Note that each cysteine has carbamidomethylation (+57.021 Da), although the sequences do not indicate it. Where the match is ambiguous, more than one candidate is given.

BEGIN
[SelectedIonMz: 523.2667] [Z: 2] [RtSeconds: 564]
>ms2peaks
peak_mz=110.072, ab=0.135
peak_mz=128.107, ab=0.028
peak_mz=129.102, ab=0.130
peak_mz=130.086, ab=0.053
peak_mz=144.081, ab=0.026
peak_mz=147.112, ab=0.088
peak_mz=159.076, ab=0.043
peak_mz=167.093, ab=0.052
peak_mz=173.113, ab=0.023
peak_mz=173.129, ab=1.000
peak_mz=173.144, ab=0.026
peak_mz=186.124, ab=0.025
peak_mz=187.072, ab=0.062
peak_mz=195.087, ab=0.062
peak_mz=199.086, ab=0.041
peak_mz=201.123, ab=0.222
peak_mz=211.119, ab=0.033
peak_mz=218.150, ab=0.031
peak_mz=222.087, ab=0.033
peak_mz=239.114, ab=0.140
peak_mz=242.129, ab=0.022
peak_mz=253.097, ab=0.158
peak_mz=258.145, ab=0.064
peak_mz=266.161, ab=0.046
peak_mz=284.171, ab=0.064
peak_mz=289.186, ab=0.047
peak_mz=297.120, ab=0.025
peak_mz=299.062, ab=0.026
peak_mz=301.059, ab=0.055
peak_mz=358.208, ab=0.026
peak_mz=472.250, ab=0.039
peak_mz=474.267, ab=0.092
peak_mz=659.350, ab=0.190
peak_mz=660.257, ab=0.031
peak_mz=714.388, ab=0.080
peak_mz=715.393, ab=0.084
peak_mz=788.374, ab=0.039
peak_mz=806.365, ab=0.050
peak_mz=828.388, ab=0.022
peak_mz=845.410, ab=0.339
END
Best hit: SLGEGQGQAAK
Confidence: 0.99
Modifications: none; Precursor error: -1.1 ppm; Share of listed intensity explained: 64%; Bonds covered: 7 of 10; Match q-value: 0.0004; Taxon: Salmo salar; Precursor neutral mass: 1044.519 Da; Termini: one end was not made by the enzyme; Residues whose order the peaks leave open: S1-L2, G5-Q6, G7-Q8
Annotation:
173.129: a2
845.410: y9
201.123: b2
659.350: y7
129.102: y1-H2O
474.267: y5
147.112: y1
258.145: b3
187.072: int. GE
130.086: y1-NH3
289.186: y3
159.076: int. GE-CO
218.150: y2
828.388: b9

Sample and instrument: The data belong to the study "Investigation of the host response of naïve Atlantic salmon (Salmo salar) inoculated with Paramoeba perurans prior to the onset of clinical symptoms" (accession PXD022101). Sampled organism(s): Salmo salar. The sample: material: blood serum. The protease used was trypsin. Mass spectrometer Q Exactive, fragmentation HCD.